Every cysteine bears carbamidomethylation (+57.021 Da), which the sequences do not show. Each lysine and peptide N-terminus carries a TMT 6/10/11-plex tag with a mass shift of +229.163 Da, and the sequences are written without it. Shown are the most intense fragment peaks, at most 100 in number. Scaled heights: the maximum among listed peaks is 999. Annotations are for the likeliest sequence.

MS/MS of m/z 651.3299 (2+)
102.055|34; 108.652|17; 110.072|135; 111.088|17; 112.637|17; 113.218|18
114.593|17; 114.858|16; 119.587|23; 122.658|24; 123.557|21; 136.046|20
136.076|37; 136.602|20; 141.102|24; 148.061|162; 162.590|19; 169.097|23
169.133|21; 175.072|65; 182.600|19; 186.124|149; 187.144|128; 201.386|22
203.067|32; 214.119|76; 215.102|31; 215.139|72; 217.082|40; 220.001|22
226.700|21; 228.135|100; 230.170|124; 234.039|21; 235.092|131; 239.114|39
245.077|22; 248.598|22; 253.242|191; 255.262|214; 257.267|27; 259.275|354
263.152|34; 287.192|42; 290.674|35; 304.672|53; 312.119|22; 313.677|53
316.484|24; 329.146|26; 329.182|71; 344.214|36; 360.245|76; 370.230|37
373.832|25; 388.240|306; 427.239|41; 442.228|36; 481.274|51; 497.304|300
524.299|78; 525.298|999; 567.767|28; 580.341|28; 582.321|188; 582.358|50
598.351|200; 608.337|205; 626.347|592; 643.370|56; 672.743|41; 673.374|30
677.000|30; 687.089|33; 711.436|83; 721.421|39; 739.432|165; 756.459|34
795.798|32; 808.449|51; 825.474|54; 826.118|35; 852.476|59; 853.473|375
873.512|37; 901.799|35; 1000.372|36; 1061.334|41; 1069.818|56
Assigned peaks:
- y1, 148.06
- y2, 235.09
- b1, 287.19
- b2, 388.24
- b3, 525.30
- b4, 626.35
- b5, 739.43
- b6, 853.47
- b6^2+, 427.24
- y2-H2O, 217.08
- b2-H2O, 370.23
- b4-H2O, 608.34
- b5-H2O, 721.42
- a2, 360.25
- a3, 497.30
- a4, 598.35
- a5, 711.44
- a6, 825.47
- DS-CO internal, 175.07
- NV-CO internal, 186.12
- TL-CO internal, 187.14
- DS internal, 203.07
- NV internal, 214.12
- VD internal, 215.10
- TL internal, 215.14
- LN internal, 228.14
- TH internal, 239.11
- NVD internal, 329.15
- TLN internal, 329.18
- LNVD internal, 442.23
- immonium E, 102.06
- immonium H, 110.07
- whole tag, 230.17
Top candidate: GTHTLNVDSE
Assignment confidence: firm, 99%
Also possible: n/a
Mods: only the fixed ones; Molecular formula: C51[13C]4H89N14[15N]O21; Precursor mass error: -0.7 ppm; Share of listed intensity explained: 66%; Species: Mytilus galloprovincialis; Residues the ladder does not order: V7-D8

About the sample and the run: This one is from Mytilus galloprovincialis. The sample: run type: fraction series; material: gills; mixed conditions: control, solvent control (acetone) and TDCPP 10 µg/L at 7 and 28 days; extract: high pH reversed-phase peptide fraction; fraction: fraction 4. The proteins underwent trypsin digestion. MS instrument: LTQ Orbitrap Elite.